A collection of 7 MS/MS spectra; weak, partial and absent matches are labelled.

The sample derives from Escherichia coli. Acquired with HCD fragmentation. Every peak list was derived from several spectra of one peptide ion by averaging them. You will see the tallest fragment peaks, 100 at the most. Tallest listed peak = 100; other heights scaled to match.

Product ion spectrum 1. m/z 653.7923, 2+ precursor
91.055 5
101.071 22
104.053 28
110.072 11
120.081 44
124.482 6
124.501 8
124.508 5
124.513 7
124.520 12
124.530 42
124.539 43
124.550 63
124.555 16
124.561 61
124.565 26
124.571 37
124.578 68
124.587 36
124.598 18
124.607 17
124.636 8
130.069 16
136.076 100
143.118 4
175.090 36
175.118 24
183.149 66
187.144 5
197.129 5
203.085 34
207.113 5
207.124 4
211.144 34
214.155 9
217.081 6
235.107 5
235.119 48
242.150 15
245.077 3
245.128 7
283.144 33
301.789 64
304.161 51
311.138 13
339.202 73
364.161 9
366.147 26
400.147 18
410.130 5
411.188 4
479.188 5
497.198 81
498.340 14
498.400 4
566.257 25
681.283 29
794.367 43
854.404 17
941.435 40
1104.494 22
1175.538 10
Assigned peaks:
Imm-M 104.05
Imm-F 120.08
Imm-Y 136.08
a2 175.09
y1 175.12
b2 203.09
y2 304.16
b3 366.15
y4 566.26
y5 681.28
y6 794.37
y7 941.44
y8 1104.49
y9 1175.54
Best match: MAYFLDFDER, probability 99%
Theoretical neutral mass: 1305.5700 Da; Backbone bonds with an ion: 8 of 9; Species: Escherichia coli

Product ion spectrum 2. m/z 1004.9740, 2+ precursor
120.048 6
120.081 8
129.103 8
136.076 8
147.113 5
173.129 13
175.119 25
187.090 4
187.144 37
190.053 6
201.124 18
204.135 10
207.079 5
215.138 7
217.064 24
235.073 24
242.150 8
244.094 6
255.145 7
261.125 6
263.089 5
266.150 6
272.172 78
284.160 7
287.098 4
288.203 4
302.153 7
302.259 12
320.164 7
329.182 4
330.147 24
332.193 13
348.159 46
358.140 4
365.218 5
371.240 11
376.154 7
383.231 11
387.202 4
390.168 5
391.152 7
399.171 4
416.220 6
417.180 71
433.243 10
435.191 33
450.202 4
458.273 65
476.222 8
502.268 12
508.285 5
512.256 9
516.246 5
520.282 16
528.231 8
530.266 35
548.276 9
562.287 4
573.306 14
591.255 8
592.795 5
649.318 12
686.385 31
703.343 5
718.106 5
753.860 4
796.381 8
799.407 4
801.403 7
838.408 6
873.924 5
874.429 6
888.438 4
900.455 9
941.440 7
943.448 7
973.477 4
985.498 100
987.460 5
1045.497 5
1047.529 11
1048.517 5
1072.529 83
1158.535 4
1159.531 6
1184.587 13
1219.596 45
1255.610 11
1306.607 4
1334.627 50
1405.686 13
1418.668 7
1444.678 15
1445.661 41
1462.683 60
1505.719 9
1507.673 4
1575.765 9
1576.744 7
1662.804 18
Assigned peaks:
Imm-F 120.08
Imm-Y 136.08
y1 175.12
b2 263.09
y2 288.20
b4 391.15
y4 508.29
b6 591.26
y9^2 592.80
y6 799.41
y13-NH3^2 801.40
y14^2 838.41
y15^2 873.92
y15^2 13C 874.43
y7 900.46
y8 1047.53
y8 13C 1048.52
y9 1184.59
y10 1255.61
y11 1418.67
y12 1505.72
Best match: MMAGLSYAHFTQYGYLR, probability 90%
Theoretical neutral mass: 2007.9335 Da; Backbone bonds with an ion: 13 of 16; Species: Escherichia coli

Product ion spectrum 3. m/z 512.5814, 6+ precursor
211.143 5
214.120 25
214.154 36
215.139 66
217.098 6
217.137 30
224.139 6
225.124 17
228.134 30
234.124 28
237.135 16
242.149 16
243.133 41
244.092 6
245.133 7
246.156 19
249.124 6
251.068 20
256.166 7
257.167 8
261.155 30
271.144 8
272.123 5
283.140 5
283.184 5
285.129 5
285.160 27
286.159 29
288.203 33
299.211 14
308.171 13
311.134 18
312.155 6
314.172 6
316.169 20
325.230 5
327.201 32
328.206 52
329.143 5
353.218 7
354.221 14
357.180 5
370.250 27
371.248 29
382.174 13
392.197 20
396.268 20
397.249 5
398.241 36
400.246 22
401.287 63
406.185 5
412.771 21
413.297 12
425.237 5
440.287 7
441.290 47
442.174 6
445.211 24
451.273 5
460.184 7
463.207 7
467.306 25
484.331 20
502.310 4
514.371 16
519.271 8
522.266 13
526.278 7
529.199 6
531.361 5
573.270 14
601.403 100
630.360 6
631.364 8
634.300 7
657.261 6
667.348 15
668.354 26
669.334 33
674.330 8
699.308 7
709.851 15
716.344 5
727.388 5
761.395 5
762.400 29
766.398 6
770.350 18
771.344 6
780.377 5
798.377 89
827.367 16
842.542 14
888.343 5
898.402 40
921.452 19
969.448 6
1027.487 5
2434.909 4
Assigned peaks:
a2 217.14
b2 245.13
y2 246.16
b3 316.17
b4 445.21
b6 573.27
Best match: LMAEGADVIDLGPASSN(+0.98)PDAAPVSSDTEIAR, probability 60%

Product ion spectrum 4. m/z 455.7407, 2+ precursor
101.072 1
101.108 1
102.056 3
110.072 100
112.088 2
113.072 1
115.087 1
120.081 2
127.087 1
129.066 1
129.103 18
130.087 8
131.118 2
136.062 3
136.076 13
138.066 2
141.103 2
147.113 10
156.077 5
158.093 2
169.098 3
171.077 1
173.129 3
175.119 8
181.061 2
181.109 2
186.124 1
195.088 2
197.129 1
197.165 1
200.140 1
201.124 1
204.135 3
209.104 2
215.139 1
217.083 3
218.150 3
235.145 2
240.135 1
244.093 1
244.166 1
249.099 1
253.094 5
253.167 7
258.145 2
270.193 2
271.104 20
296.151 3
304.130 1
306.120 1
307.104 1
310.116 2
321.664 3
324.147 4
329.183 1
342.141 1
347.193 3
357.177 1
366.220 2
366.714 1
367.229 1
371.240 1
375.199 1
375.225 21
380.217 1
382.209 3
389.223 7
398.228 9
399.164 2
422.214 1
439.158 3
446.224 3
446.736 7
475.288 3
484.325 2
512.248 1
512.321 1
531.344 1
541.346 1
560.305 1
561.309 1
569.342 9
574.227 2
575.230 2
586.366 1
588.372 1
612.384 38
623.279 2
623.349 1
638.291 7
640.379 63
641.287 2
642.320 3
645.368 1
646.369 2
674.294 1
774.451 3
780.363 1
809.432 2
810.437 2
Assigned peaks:
internal GA-CO 101.07
Imm-E 102.06
Imm-H 110.07
Imm-R-NH3 112.09
internal GA 129.07
internal AH-CO 181.11
internal AH 209.10
y2-H2O 253.09
b2-NH3 253.17
b2 270.19
y2 271.10
y3 342.14
a3 371.24
b7-H2O^2 380.22
b3-NH3 382.21
b7^2 389.22
y4 399.16
p-H2O^2 446.74
a4 484.33
y5 512.25
b4 512.32
a5 541.35
b5 569.34
a6 612.38
y6-H2O 623.28
b6-NH3 623.35
b6 640.38
y6 641.29
y7-NH3 780.36
Best match: LREIGAHD, probability 99%
Theoretical neutral mass: 909.4668 Da; Backbone bonds with an ion: 6 of 7; Species: Escherichia coli

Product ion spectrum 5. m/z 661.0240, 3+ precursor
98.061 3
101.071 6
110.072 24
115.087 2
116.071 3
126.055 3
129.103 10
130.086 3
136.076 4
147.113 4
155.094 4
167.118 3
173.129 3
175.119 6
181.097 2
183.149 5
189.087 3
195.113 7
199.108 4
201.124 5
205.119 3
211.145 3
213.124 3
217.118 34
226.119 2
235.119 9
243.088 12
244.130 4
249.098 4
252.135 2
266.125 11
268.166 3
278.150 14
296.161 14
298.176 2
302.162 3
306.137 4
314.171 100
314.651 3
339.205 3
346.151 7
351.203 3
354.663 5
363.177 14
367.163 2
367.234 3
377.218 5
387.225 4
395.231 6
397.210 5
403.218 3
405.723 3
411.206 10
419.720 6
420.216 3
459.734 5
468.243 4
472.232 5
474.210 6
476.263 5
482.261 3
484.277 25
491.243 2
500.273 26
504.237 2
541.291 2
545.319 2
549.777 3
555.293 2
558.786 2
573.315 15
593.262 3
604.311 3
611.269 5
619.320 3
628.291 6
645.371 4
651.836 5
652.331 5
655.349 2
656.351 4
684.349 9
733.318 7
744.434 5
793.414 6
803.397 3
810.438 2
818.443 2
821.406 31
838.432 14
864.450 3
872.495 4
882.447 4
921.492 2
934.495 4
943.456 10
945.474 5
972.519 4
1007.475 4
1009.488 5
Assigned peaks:
Imm-Q 101.07
Imm-H 110.07
a2 173.13
y1 175.12
b2 201.12
b10^2 555.29
b11^2 619.32
y5 645.37
p-NH3^3 655.35
y6 744.43
y14-NH3^2 818.44
b15-H2O^2 838.43
y7 872.50
y15-NH3^2 882.45
y16^2 934.50
b9 972.52
Best match: LSQTDRLSAHQVQQTLR, probability 90%
Theoretical neutral mass: 1980.0501 Da; Backbone bonds with an ion: 7 of 16; Species: Escherichia coli

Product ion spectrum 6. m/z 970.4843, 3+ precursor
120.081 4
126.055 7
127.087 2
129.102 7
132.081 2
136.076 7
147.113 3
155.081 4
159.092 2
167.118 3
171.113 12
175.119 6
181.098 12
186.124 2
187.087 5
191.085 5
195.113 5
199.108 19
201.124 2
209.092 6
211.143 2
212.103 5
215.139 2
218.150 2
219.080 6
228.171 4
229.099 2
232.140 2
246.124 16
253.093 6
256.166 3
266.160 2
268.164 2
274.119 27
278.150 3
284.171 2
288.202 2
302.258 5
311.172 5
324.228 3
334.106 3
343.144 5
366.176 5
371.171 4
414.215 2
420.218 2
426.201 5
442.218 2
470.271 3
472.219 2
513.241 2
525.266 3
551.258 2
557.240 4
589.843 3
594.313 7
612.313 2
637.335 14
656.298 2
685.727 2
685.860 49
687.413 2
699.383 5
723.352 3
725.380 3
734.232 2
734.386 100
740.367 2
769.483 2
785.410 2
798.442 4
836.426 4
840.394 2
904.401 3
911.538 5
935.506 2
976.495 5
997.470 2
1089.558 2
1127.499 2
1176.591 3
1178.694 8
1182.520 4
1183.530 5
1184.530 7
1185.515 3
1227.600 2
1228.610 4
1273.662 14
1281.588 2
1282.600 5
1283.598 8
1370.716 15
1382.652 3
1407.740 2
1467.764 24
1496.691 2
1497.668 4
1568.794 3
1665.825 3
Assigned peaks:
y1-H2O 129.10
y1 147.11
b2-CH4SO 155.08
a2 191.09
b2 219.08
y2-H2O 266.16
y2 284.17
b3 334.11
y4 470.27
y11^2 589.84
y6 699.38
y7 798.44
b8-CH4SO 840.39
b8 904.40
y8 911.54
y11 1178.69
y13 1407.74
Best match: M(+15.99)ADC(+57.02)SPLLLELNENDPGILVTQSVHK, probability 90%
Theoretical neutral mass: 2908.4310 Da; Backbone bonds with an ion: 11 of 25

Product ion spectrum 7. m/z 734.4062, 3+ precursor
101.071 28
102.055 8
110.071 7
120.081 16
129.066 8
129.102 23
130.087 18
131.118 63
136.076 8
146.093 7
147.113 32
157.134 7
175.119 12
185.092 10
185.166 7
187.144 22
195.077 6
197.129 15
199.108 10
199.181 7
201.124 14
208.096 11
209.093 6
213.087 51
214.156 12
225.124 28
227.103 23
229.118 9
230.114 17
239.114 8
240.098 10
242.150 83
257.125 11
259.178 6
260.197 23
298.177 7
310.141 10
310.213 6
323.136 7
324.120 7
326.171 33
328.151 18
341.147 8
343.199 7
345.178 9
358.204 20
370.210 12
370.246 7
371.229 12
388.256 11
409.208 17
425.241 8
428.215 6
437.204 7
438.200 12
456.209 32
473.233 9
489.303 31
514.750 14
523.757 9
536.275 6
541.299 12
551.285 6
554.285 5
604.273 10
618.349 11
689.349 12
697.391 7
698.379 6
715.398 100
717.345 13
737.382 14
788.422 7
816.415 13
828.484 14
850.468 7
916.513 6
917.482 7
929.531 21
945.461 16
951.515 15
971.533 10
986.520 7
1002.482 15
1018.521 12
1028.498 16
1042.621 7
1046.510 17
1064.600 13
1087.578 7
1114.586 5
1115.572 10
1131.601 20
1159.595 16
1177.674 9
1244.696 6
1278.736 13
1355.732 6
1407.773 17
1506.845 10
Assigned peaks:
Imm-Q 101.07
Imm-E 102.06
y1-H2O 129.10
y1-NH3 130.09
y1 147.11
a2 214.16
b2-NH3 225.12
b2 242.15
y2 260.20
internal PET-H2O 310.14
internal PET 328.15
internal TQL 343.20
y6^2 358.20
b3 370.21
y3-H2O 370.25
y3-NH3 371.23
y3 388.26
internal PETQ 456.21
y4 489.30
b5 604.27
y5 618.35
y6-H2O 697.39
y6-NH3 698.38
y6 715.40
b6 717.35
a7 788.42
b7 816.42
y7 828.48
y16^2 916.51
a8 917.48
y8 929.53
b8 945.46
y17-H2O^2 971.53
a9 1018.52
b9-H2O 1028.50
y9 1042.62
b9 1046.51
a10 1131.60
b10 1159.60
b12-H2O 1355.73
Best match: LQQPDIVETLITLPETQLK plus a sodium ion in place of a proton (+21.982 Da), site not determined, probability 99%
Species: Escherichia coli